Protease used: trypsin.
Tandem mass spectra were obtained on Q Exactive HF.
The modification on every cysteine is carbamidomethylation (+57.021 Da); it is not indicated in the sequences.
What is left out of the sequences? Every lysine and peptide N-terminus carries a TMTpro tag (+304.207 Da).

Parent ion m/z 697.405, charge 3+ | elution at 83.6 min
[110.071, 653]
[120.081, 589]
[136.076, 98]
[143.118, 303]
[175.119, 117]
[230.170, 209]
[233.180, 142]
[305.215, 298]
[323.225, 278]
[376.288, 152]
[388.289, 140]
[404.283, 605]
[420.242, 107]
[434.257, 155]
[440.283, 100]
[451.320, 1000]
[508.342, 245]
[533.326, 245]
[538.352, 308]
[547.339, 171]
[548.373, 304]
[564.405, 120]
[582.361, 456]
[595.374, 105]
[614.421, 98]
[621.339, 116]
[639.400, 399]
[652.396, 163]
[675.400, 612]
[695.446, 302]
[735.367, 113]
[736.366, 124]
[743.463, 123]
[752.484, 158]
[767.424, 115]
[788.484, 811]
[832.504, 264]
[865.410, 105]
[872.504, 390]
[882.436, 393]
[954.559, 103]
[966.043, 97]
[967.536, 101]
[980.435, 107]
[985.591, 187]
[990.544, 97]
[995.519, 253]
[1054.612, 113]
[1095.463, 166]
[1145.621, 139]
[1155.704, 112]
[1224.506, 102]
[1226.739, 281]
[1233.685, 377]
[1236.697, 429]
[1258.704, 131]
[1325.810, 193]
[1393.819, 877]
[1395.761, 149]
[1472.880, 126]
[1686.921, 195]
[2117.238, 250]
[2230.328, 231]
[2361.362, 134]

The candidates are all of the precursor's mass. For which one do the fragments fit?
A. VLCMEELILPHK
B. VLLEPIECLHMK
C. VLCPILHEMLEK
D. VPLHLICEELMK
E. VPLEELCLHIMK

Chosen: E (VPLEELCLHIMK). Matched b and y ions by option: 3 for A, 6 for B, 3 for C, 7 for D and 13 for E.

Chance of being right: 0.99
Fragment ions: 451.320 [y1]; 110.071 [immonium H]; 404.283 [b1]; 582.361 [y2]; 872.504 [b5]; 695.446 [y3]; 305.215 [whole tag]; 832.504 [y4]; 1686.921 [y11]; 985.591 [b6]; 376.288 [a1]; 1395.761 [b9]; 1145.621 [b7]; 1258.704 [b8]; 743.463 [b4]; 614.421 [b3]